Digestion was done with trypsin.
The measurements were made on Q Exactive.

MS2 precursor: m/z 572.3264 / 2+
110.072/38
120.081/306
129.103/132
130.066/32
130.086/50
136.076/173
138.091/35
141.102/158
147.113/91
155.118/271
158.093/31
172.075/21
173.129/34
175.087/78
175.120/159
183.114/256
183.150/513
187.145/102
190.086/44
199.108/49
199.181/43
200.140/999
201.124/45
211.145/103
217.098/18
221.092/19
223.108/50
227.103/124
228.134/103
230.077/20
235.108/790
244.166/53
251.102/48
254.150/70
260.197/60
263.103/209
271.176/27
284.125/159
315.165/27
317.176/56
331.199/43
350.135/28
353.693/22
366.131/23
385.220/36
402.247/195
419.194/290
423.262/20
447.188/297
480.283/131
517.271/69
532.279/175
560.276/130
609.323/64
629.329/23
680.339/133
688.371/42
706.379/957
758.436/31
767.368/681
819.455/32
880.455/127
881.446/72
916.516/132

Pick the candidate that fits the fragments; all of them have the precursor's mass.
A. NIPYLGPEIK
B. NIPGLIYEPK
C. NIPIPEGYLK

The peptide is NIPIPEGYLK (C). Count of matched b and y ions: 5 for A, 5 for B and 9 for C.

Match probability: 0.99
Assignments:
* 129.10 = y1-H2O
* 130.09 = y1-NH3
* 136.08 = imm(Y)
* 147.11 = y1
* 200.14 = a2
* 228.13 = b2
* 260.20 = y2
* 284.13 = int PEG
* 350.14 = int EGY
* 353.69 = y6²⁺
* 423.26 = y3
* 447.19 = int PEGY
* 480.28 = y4
* 560.28 = int PEGYL
* 609.32 = y5
* 688.37 = y6-H2O
* 706.38 = y6
* 916.52 = y8
Further peaks fit a co-eluting peptide: DFISYDNIR [z=2] - y1 175.12, b2 263.10, y3 402.25, y4 517.27, y5 680.34, y6 767.37, y7 880.46